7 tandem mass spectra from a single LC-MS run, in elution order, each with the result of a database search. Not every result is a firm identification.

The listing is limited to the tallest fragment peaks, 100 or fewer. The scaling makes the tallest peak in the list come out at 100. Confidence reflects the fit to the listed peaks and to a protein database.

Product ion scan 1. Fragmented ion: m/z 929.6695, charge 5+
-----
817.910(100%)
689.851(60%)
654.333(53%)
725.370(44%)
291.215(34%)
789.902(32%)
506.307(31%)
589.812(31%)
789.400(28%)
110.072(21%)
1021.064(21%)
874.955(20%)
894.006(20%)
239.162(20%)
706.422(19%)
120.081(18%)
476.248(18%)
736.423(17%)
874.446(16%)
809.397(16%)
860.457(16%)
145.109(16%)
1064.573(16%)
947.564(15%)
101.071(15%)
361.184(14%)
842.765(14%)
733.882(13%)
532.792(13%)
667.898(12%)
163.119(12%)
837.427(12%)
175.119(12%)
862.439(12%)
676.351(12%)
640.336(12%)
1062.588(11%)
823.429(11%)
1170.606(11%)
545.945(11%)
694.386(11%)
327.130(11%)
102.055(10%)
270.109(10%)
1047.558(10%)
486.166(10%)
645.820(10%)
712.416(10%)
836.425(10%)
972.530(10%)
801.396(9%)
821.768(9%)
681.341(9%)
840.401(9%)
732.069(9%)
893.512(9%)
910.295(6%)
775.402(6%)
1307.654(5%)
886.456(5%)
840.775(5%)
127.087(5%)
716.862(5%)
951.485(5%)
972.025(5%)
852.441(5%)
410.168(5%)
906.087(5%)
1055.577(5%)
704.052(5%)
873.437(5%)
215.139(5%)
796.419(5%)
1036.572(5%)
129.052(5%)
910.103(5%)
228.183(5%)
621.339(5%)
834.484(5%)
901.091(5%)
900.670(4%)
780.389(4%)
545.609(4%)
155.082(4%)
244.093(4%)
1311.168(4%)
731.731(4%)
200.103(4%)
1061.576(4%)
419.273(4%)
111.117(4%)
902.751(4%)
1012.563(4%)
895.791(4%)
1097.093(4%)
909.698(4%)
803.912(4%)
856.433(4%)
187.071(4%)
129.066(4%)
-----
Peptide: [+144.1021]-RQQHEQLNEAAQGILTGPGDM[+15.9949]S[+79.9663]PSASQVHK[+144.1021]DLQSISQK[+144.1021] isolated at M+2
Reliability: 90%
Protein's organism: Mus musculus
Marked peaks: 817.910 = b13^2; 689.851 = b10^2; 654.333 = b9^2; 725.370 = b11^2; 291.215 = y1; 789.902 = b12^2 isotope; 506.307 = y3; 589.812 = b8^2; 789.400 = b12^2; 110.072 = Imm-H; 1021.064 = y16^2; 874.955 = b14^2 isotope; 894.006 = y13^2 isotope; 706.422 = y5; 476.248 = b6^2; 736.423 = y10^2; 874.446 = b14^2; 809.397 = b13-NH3^2; 145.109 = whole tag; 1064.573 = b7; 947.564 = y7; 101.071 = Imm-Q; 532.792 = b7^2; 667.898 = y9^2; 1062.588 = y8; 823.429 = b5; 545.945 = b13^3 isotope; 694.386 = b4; 327.130 = internal-GPGD; 102.055 = Imm-E; 270.109 = internal-PGD; 645.820 = b9-NH3^2; 681.341 = b10-NH3^2; 893.512 = y13^2; 1307.654 = b9; 127.087 = internal-GP-CO; 716.862 = b11-NH3^2; 951.485 = b6; 1055.577 = y17-H3PO4^2; 215.139 = b2^2; 1036.572 = a7; 834.484 = y6; 780.389 = b12-H2O^2; 545.609 = b13^3; 155.082 = internal-GP; 244.093 = internal-NE; 200.103 = internal-AQ; 419.273 = y2; 1012.563 = y16-NH3^2

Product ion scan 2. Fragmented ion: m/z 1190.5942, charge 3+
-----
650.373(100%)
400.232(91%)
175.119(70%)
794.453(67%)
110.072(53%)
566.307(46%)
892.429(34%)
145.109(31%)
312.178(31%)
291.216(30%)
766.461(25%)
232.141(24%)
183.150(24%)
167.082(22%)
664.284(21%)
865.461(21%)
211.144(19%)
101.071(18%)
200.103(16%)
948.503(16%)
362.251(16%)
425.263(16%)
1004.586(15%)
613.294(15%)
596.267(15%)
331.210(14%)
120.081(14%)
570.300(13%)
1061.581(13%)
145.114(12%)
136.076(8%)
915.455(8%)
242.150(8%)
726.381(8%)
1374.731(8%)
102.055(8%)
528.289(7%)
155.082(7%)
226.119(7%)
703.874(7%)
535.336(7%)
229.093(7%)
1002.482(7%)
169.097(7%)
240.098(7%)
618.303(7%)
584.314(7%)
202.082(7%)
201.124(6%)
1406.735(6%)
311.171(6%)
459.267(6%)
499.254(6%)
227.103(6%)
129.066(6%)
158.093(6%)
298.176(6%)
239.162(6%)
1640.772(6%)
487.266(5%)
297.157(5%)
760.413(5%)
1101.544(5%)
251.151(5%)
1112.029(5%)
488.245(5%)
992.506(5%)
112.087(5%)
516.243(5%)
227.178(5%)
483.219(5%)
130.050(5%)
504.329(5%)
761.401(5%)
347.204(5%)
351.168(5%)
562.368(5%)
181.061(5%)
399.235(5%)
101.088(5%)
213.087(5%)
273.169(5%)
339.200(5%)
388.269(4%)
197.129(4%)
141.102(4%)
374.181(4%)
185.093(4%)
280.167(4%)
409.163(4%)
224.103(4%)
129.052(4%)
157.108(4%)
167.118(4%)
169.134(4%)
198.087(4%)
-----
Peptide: [+144.1021]-SVS[+79.9663]PSPLPLSSNNIAQISN[+0.9840]GQQLM[+15.9949]SQPQLHR
Reliability: 55%
Not ruled out: [+144.1021]-SVS[+79.9663]PSPLPLSSNNIAQISNGQQLM[+15.9949]SQPQLHR isolated at M+1 (15%); [+144.1021]-SVS[+79.9663]PSPLPLSSNNIAQISNGQQ[+0.9840]LM[+15.9949]SQPQLHR (5%); [+144.1021]-SVS[+79.9663]PSPLPLSSNNIAQISNGQ[+0.9840]QLM[+15.9949]SQPQLHR (5%)
A deamidated peptide is hard to tell from a heavier isotope of the unmodified one.
Protein's organism: Mus musculus
Marked peaks for the leading candidate: 650.373 = y5; 400.232 = b3-H3PO4; 175.119 = y1; 794.453 = b7-H3PO4; 110.072 = Imm-H; 892.429 = b7; 145.109 = whole tag; 312.178 = y2; 232.141 = b1; 183.150 = internal-PL-CO; 167.082 = internal-PS-H2O; 664.284 = b5-H2O; 865.461 = y7; 211.144 = internal-PL; 101.071 = Imm-Q; 200.103 = internal-AQ; 948.503 = y8-CH4SO; 425.263 = y3; 1004.586 = b9-H3PO4; 613.294 = internal-PLSSNN; 331.210 = b2; 1061.581 = y9-CH4SO; 242.150 = internal-QI; 1374.731 = y12-CH4SO; 226.119 = internal-QP; 229.093 = internal-NN; 584.314 = b5-H3PO4; 202.082 = internal-SN; 201.124 = internal-LS; 1406.735 = b13-H3PO4; 499.254 = internal-PLSSN; 158.093 = y1-NH3; 298.176 = internal-SPL; 1640.772 = y14; 251.151 = internal-LH; 112.087 = Imm-R-NH3; 761.401 = y6-NH3; 339.200 = internal-PQL; 185.093 = internal-PS; 280.167 = internal-SPL-H2O; 157.108 = y1-H2O

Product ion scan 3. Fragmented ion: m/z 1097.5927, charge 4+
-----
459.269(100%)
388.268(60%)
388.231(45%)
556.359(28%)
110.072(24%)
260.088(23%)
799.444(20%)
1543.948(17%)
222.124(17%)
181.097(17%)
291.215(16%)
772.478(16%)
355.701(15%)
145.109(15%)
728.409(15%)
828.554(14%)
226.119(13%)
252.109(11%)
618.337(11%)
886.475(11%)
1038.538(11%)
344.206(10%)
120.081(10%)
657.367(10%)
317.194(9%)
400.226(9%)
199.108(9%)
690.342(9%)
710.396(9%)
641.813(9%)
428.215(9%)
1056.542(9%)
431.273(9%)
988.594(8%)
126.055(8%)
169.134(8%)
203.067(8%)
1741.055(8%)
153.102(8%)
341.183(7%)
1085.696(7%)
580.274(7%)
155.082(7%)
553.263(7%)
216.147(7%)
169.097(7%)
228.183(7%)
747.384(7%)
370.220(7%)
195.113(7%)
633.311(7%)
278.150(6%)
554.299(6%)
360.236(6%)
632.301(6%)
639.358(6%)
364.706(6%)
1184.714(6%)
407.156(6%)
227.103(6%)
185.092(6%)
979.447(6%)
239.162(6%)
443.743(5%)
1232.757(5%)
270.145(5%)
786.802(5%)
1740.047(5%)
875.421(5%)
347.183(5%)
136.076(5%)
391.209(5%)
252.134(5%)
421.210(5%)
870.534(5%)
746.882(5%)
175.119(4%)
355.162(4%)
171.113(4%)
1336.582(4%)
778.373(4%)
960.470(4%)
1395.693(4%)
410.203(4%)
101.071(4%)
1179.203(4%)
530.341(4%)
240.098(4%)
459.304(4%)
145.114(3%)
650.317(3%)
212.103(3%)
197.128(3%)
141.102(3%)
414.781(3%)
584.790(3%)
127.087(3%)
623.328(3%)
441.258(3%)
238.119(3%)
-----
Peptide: [+144.1021]-ATAAPTAASST[+79.9663]PPPEGATPQPGVHNLPVPTLFGTVK[+144.1021]PAPK[+144.1021] isolated at M+2
Reliability: 55%
Not ruled out: [+144.1021]-ATAAPTAASSTPPPEGAT[+79.9663]PQPGVHNLPVPTLFGTVK[+144.1021]PAPK[+144.1021] isolated at M+2 (20%); [+144.1021]-ATAAPTAASS[+79.9663]TPPPEGATPQPGVHNLPVPTLFGTVK[+144.1021]PAPK[+144.1021] isolated at M+2 (15%)
Positional isomers that this scan does not fully resolve.
Protein's organism: Mus musculus
Marked peaks for the leading candidate: 459.269 = b4; 388.268 = y2; 388.231 = b3; 556.359 = y4; 110.072 = Imm-H; 799.444 = b8; 1543.948 = y12; 181.097 = internal-PT-H2O; 291.215 = y1; 772.478 = y12^2; 145.109 = whole tag; 728.409 = b7; 828.554 = y5; 226.119 = internal-PQ; 252.109 = internal-HN; 618.337 = internal-PGVHNL; 886.475 = b9; 120.081 = Imm-F; 657.367 = b6; 317.194 = b2; 199.108 = internal-PT; 710.396 = b7-H2O; 428.215 = internal-PTAAS; 1056.542 = b11-H3PO4; 431.273 = a4; 169.134 = internal-PV-CO; 341.183 = internal-TAAP; 1085.696 = y8; 155.082 = internal-PG; 553.263 = internal-PPEGAT; 216.147 = b1; 169.097 = internal-AP; 370.220 = b3-H2O; 195.113 = internal-PP; 360.236 = a3; 639.358 = b6-H2O; 227.103 = internal-PE; 1232.757 = y9; 270.145 = internal-APT; 391.209 = internal-PGVH; 252.134 = internal-APT-H2O; 421.210 = internal-PPPE; 870.534 = y14^2; 355.162 = internal-PEGA; 171.113 = internal-PT-CO; 101.071 = Imm-Q; 1179.203 = y20^2; 530.341 = internal-GTVK[+144.1021]; 459.304 = y3; 197.128 = internal-PV; 141.102 = internal-AP-CO; 414.781 = y5^2; 127.087 = internal-PG-CO; 441.258 = b4-H2O

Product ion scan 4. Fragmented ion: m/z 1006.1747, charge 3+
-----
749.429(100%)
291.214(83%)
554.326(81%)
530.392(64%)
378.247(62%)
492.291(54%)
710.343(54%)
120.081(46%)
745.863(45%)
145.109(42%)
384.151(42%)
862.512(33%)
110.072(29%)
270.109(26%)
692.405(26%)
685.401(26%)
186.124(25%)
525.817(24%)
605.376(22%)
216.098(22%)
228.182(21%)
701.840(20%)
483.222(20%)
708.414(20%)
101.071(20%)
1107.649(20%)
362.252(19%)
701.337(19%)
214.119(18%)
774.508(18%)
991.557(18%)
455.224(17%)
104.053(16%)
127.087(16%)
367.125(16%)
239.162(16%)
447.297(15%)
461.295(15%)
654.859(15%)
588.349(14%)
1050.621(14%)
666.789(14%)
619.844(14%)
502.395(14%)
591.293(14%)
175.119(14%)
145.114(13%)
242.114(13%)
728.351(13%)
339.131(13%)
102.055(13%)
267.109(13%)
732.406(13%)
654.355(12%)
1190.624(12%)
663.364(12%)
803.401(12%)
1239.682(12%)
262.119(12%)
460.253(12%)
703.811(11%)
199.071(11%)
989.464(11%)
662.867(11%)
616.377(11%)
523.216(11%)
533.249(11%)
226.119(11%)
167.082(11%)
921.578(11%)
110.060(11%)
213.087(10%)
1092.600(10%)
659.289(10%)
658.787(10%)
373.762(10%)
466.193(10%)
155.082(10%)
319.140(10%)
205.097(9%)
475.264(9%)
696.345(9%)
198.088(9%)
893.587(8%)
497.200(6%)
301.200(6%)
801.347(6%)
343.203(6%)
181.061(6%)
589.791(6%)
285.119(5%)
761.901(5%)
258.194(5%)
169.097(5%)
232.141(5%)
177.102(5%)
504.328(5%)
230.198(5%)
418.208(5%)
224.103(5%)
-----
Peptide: [+144.1021]-LK[+144.1021]PFFEGMSQS[+79.9663]SSQTEIGSLNSK[+144.1021] isolated at M+2
Reliability: 75%
Not ruled out: [+144.1021]-LK[+144.1021]PFFEGMSQSS[+79.9663]SQTEIGSLNSK[+144.1021] isolated at M+2 (5%); [+144.1021]-LK[+144.1021]PFFEGMS[+79.9663]QSSSQTEIGSLNSK[+144.1021] isolated at M+2 (5%); [+144.1021]-LK[+144.1021]PFFEGMSQSSS[+79.9663]QTEIGSLNSK[+144.1021] isolated at M+2 (5%)
Positional isomers that this scan does not fully resolve.
Protein's organism: Mus musculus
Marked peaks for the leading candidate: 749.429 = y6; 291.214 = y1; 554.326 = b7^2; 530.392 = b2; 378.247 = y2; 492.291 = y3; 120.081 = Imm-F; 145.109 = whole tag; 862.512 = y7; 692.405 = y5; 525.817 = b6^2; 605.376 = y4; 216.098 = internal-SQ; 101.071 = Imm-Q; 1107.649 = b7; 774.508 = b4; 991.557 = y8; 104.053 = Imm-M; 461.295 = b5^2; 654.859 = y11^2 isotope; 588.349 = y4-NH3; 1050.621 = b6; 619.844 = b8^2; 502.395 = a2; 102.055 = Imm-E; 732.406 = y6-NH3; 654.355 = y11^2; 663.364 = b9^2; 921.578 = b5; 1092.600 = y9; 475.264 = y3-NH3; 198.088 = internal-SQ-H2O; 893.587 = a5; 761.901 = b11-H3PO4^2; 258.194 = b1; 230.198 = a1

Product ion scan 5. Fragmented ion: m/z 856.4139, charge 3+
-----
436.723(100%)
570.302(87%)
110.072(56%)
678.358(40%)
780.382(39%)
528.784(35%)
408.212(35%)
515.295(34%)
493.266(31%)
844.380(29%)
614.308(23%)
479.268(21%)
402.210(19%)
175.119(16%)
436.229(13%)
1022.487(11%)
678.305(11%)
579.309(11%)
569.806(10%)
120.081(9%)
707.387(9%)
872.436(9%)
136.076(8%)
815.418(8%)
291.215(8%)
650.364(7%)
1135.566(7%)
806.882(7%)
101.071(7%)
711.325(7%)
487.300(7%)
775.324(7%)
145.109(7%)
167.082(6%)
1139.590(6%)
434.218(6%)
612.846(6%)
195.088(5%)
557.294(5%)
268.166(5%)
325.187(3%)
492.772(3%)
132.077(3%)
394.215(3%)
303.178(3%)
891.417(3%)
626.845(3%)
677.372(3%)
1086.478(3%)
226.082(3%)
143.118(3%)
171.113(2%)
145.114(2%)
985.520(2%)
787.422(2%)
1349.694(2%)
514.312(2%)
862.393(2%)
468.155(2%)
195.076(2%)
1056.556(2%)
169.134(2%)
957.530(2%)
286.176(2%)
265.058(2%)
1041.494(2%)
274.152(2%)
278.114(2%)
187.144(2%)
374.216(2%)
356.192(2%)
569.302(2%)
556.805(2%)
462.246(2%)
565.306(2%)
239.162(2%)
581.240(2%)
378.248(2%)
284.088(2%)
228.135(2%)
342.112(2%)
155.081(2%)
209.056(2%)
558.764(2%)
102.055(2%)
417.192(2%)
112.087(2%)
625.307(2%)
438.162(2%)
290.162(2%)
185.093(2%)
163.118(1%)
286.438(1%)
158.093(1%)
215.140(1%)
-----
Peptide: [+144.1021]-Q[+0.9840]GAIYHGLAT[+79.9663]LLNQPSPM[+15.9949]MQR
Reliability: 85%
Not ruled out: anything else (15%)
Protein's organism: Mus musculus
Marked peaks: 436.723 = b7^2; 570.302 = b10-H3PO4^2; 110.072 = Imm-H; 678.358 = b5; 528.784 = b9^2; 408.212 = b6^2; 515.295 = b4; 493.266 = b8^2; 844.380 = y7-H2O; 614.308 = y5-CH4SO; 402.210 = b3; 175.119 = y1; 678.305 = y5; 872.436 = b7; 136.076 = Imm-Y; 815.418 = b6; 650.364 = a5; 101.071 = Imm-Q; 487.300 = a4; 145.109 = whole tag; 167.082 = internal-PS-H2O; 1139.590 = b10-H3PO4; 434.218 = y3; 195.088 = internal-HG; 303.178 = y2; 626.845 = b11-H3PO4^2; 1086.478 = y9-H2O; 143.118 = internal-GL-CO; 171.113 = internal-GL; 985.520 = b8; 787.422 = a6; 862.393 = y7; 1056.556 = b9; 957.530 = a8; 274.152 = b1; 374.216 = a3; 356.192 = internal-LNQ; 228.135 = internal-LN; 417.192 = y3-NH3; 112.087 = Imm-R-NH3; 185.093 = internal-PS; 158.093 = y1-NH3

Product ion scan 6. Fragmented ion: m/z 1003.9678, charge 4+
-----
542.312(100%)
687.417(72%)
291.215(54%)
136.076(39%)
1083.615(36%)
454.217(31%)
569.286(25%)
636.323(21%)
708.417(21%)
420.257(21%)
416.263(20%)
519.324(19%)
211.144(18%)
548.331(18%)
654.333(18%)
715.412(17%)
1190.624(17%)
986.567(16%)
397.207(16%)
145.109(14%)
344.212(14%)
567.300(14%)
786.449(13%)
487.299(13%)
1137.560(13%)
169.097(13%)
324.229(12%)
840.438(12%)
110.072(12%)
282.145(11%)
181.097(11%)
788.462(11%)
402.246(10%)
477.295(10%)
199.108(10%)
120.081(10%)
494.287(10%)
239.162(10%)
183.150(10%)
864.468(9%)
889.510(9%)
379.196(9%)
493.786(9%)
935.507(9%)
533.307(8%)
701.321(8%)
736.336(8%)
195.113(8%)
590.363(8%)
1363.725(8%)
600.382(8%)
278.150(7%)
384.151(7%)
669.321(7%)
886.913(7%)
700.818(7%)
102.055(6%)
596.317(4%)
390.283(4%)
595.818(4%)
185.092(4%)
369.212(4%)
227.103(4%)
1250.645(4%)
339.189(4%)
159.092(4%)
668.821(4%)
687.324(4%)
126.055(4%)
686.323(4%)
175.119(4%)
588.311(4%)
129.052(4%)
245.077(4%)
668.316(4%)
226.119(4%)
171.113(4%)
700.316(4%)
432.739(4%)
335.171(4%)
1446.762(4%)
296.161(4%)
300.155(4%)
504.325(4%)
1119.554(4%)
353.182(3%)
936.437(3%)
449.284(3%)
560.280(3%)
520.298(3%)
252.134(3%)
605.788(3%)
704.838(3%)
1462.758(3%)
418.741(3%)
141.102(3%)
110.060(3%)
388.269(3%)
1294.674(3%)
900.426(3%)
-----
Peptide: [+144.1021]-GHDLSPLASDILTNTSGS[+79.9663]MDEGDDYLPPTTPAVEK[+144.1021] isolated at M+1
Reliability: 45%
Not ruled out: [+144.1021]-GHDLSPLASDILTNTS[+79.9663]GSMDEGDDYLPPTTPAVEK[+144.1021] isolated at M+1 (35%); [+144.1021]-GHDLSPLASDILTNTSGSMDEGDDY[+79.9663]LPPTTPAVEK[+144.1021] isolated at M+1 (5%); anything else (15%)
Positional isomers that this scan does not fully resolve.
Protein's organism: Mus musculus
Marked peaks for the leading candidate: 542.312 = y9^2; 687.417 = y5; 291.215 = y1; 136.076 = Imm-Y; 1083.615 = y9; 454.217 = b3; 569.286 = b10^2; 636.323 = b5-H2O; 420.257 = y2; 519.324 = y3; 211.144 = internal-PL; 654.333 = b5; 986.567 = y8; 397.207 = internal-PPTT; 145.109 = whole tag; 344.212 = y5^2; 567.300 = b4; 1137.560 = b10; 169.097 = internal-PA; 840.438 = b15^2; 110.072 = Imm-H; 282.145 = internal-PTT-H2O; 181.097 = internal-PT-H2O; 788.462 = y6; 402.246 = y2-H2O; 199.108 = internal-PT; 494.287 = y8^2 isotope; 183.150 = internal-PL-CO; 864.468 = b7; 889.510 = y7; 493.786 = y8^2; 935.507 = b8; 533.307 = y9-H2O^2; 195.113 = internal-PP; 590.363 = y4; 1363.725 = b12; 278.150 = internal-PPT-H2O; 102.055 = Imm-E; 185.092 = internal-SP; 369.212 = internal-SPLA; 1250.645 = b11; 339.189 = b2; 245.077 = internal-DE; 171.113 = internal-AV; 432.739 = b7^2; 1446.762 = b13-H2O; 296.161 = internal-PPT; 300.155 = internal-PTT; 1119.554 = b10-H2O; 560.280 = b10-H2O^2; 141.102 = internal-PA-CO

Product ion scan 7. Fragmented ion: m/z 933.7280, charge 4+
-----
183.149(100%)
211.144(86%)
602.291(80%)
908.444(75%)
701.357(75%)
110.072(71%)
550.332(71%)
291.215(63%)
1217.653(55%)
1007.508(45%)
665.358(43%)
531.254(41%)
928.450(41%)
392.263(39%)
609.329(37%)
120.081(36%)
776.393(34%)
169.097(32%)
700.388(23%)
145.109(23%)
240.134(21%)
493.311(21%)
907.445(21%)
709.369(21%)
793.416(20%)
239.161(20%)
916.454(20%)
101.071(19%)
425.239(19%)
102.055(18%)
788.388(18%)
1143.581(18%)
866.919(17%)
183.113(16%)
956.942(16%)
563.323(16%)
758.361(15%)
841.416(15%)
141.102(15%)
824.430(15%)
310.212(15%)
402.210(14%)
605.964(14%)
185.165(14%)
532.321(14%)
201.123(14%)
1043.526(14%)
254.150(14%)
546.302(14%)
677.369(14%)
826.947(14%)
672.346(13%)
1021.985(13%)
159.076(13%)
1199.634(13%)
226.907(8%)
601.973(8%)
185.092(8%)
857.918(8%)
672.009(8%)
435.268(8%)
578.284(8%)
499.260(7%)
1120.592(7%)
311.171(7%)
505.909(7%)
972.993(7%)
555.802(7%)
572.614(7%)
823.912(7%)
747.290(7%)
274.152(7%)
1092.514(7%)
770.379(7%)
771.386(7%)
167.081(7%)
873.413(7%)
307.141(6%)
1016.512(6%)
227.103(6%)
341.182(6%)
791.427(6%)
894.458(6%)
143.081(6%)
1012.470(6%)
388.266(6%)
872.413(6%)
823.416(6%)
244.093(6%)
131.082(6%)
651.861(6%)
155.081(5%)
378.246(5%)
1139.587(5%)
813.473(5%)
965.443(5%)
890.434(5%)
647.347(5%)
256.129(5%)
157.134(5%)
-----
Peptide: [+144.1021]-EQEAVSAS[+79.9663]PIQQGGHSVISAISLPLVDQDGTTK[+144.1021] isolated at M+1
Reliability: 95%
Protein's organism: Mus musculus
Marked peaks: 183.149 = internal-PI-CO; 211.144 = internal-PI; 602.291 = b4; 908.444 = y7; 701.357 = b5; 110.072 = Imm-H; 550.332 = y4; 291.215 = y1; 1217.653 = y10; 1007.508 = y8; 665.358 = y5; 531.254 = b3; 928.450 = b8-H3PO4; 392.263 = y2; 609.329 = y10^2; 776.393 = y6-NH3; 700.388 = y12-H2O^2; 145.109 = whole tag; 493.311 = y3; 793.416 = y6; 916.454 = b17-H3PO4^2; 101.071 = Imm-Q; 425.239 = internal-PLVD; 102.055 = Imm-E; 788.388 = b6; 866.919 = b16-H3PO4^2; 183.113 = internal-IS-H2O; 841.416 = b7-H2O; 310.212 = internal-PLV; 402.210 = b2; 532.321 = y4-H2O; 201.123 = internal-IS; 1021.985 = b18^2; 159.076 = internal-SA; 1199.634 = y10-H2O; 1120.592 = y9; 972.993 = b18-H3PO4^2; 274.152 = b1; 1092.514 = b20-NH3^2; 770.379 = b6-H2O; 771.386 = b6-H2O isotope; 1016.512 = b19-H3PO4^2; 244.093 = internal-DQ; 131.082 = internal-SA-CO; 965.443 = b17^2; 890.434 = y7-H2O; 647.347 = y5-H2O

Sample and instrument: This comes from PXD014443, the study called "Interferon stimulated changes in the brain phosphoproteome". Sample organism: Mus musculus. Recorded for this sample: material: primary astrocytes; extract: singly phosphorylated peptides; fraction: 2. Digestion: trypsin. The mass spectrometer was Q Exactive.